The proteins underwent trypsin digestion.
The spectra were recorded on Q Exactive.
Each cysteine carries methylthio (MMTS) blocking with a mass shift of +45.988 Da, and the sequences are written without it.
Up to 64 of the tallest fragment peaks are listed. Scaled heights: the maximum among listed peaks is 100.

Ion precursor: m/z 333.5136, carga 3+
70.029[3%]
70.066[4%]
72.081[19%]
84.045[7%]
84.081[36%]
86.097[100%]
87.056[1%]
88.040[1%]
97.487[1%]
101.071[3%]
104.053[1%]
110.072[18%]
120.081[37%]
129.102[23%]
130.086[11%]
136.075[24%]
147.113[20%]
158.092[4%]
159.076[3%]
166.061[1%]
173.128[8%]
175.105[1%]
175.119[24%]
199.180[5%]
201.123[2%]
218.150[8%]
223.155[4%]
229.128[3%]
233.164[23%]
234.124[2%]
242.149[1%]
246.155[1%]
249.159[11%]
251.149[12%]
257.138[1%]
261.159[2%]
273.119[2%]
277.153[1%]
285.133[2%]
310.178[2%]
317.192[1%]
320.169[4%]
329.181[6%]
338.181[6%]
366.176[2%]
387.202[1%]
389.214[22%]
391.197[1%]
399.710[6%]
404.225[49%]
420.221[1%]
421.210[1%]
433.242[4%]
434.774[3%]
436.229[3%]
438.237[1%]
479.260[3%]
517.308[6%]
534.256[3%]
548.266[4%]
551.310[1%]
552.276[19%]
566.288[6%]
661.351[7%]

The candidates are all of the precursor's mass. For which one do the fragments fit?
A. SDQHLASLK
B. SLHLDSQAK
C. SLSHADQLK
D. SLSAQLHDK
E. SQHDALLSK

Option: B; peptide: SLHLDSQAK. Matched b and y ion counts: 1 for A, 10 for B, 3 for C, 3 for D and 1 for E.

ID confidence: secure, 99%
Ions assigned:
147.113  y1
218.150  y2
433.242  y4
548.266  y5
661.351  y6
399.710  y7²⁺
201.123  b2
338.181  b3
566.288  b5
391.197  b7²⁺
129.102  y1-H2O
130.086  y1-NH3
329.181  y3-NH3
320.169  b3-H2O
173.128  a2
366.176  int(HLD)
479.260  int(LHLD)
84.045  imm. Q-NH3
84.081  imm. K-NH3
86.097  imm. L/I
88.040  imm. D
101.071  imm. Q
110.072  imm. H